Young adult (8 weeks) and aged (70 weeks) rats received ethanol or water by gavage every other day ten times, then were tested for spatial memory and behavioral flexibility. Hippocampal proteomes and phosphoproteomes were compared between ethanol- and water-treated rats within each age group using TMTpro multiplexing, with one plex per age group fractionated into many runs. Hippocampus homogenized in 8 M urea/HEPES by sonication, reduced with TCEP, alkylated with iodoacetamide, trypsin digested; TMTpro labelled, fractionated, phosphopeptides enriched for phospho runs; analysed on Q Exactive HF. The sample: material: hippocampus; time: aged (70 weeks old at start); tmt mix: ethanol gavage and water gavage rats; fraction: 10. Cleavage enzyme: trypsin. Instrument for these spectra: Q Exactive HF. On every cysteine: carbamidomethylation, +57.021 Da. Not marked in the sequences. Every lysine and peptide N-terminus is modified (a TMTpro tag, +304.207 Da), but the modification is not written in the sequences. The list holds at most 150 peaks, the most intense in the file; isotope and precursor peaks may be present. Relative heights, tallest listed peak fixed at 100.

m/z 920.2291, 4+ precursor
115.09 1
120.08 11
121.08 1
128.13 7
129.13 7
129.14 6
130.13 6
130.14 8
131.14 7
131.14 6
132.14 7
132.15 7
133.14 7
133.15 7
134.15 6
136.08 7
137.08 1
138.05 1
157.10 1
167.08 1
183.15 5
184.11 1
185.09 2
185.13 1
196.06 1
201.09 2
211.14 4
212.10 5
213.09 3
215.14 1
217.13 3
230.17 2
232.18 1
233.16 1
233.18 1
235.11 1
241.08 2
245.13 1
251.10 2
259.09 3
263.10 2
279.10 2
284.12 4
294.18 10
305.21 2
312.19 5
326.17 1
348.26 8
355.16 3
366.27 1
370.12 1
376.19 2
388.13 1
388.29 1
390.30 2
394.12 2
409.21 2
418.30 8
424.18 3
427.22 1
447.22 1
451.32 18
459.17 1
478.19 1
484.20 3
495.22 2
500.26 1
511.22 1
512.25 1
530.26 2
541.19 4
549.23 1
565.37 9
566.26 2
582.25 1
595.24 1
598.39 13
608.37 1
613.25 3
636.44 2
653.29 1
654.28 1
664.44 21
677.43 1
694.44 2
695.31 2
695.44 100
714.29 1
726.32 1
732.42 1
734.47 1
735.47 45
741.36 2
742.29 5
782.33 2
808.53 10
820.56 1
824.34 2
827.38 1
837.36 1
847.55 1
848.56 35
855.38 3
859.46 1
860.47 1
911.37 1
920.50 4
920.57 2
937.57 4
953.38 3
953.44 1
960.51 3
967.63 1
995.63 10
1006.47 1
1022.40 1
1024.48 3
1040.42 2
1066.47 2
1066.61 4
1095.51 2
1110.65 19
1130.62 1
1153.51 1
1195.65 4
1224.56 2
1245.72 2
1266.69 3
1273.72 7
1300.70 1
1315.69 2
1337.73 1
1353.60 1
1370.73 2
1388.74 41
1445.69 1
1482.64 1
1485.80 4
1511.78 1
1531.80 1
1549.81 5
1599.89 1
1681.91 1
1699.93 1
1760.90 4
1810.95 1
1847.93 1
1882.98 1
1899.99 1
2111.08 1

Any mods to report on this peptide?
No modifications to list.

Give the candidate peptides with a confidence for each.
IFVALFDYDPLTMSPNPDAAEEELPFK
Confidence in the match: firm, 99%

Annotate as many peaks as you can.
451.32 [y1] | 598.39 [y2] | 695.44 [y3] | 808.53 [y4] | 937.57 [y5] | 1066.61 [y6] | 1195.65 [y7] | 1266.69 [y8] | 1337.73 [y9] | 1549.81 [y11] | 1760.90 [y13] | 1847.93 [y14] | 418.30 [b1] | 565.37 [b2] | 664.44 [b3] | 735.47 [b4] | 848.56 [b5] | 995.63 [b6] | 1110.65 [b7] | 1273.72 [b8] | 1388.74 [b9] | 1485.80 [b10] | 1699.93 [b12] | 677.43 [y3-H2O] | 1531.80 [y11-H2O] | 1370.73 [b9-H2O] | 1681.91 [b12-H2O] | 1899.99 [b14-H2O] | 2111.08 [b16-H2O] | 390.30 [a1] | 636.44 [a3] | 820.56 [a5] | 967.63 [a6] | 1245.72 [a8] | 157.10 [internal-SP-CO] | 167.08 [internal-SP-H2O] | 183.15 [internal-PL-CO] | 184.11 [internal-PN-CO] | 185.09 [internal-SP] | 185.13 [internal-AL] | 201.09 [internal-AE] | 211.14 [internal-PL] | 212.10 [internal-PN] | 213.09 [internal-DP] | 215.14 [internal-LT] | 217.13 [internal-PF-CO] | 235.11 [internal-FD-CO] | 241.08 [internal-EE-H2O] | 245.13 [internal-PF] | 251.10 [internal-DY-CO] | 259.09 [internal-EE] | 263.10 [internal-FD] | 279.10 [internal-DY] | 284.12 [internal-PDA] | 294.18 [internal-PLT-H2O] | 312.19 [internal-PLT] | 326.17 [internal-DPL] | 355.16 [internal-PDAA] | 370.12 [internal-EEE-H2O] | 376.19 [internal-LFD] | 388.13 [internal-EEE] | 394.12 [internal-DYD] | 424.18 [internal-PNPD] | 427.22 [internal-DPLT] | 447.22 [internal-ALFD] | 459.17 [internal-AEEE] | 484.20 [internal-PDAAE] | 495.22 [internal-PNPDA] | 530.26 [internal-PLTMS] | 541.19 [internal-FDYD] | 566.26 [internal-PNPDAA] | 613.25 [internal-PDAAEE] | 120.08 [imm F] | 136.08 [imm Y] | 305.21 [whole tag] | 128.13 [tag reporter] | 129.13 [tag reporter] | 129.14 [tag reporter] | 130.13 [tag reporter] | 130.14 [tag reporter] | 131.14 [tag reporter] | 131.14 [tag reporter] | 132.14 [tag reporter] | 132.15 [tag reporter] | 133.14 [tag reporter] | 133.15 [tag reporter] | 134.15 [tag reporter] | 121.08 [imm F 13C] | 137.08 [imm Y 13C]